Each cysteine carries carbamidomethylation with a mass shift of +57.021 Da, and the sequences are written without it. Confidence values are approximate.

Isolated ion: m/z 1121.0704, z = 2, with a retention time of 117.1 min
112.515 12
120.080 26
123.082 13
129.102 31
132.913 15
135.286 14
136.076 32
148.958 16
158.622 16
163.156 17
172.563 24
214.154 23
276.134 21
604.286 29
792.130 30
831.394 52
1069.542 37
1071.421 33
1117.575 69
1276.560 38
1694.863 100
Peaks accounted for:
y9: 1069.542
y15: 1694.863
b6: 604.286
b8: 831.394
Imm-Y: 136.076
Proposed peptide: (-17.03)-QAINHGINLLDTAYIYGPER (possible, 60%)
Neutral mass: 2240.126 Da

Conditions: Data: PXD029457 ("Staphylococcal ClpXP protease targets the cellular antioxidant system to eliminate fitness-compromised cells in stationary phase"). Source species: Staphylococcus aureus. Proteins were subjected to digestion with trypsin. Measured on Orbitrap Fusion Lumos.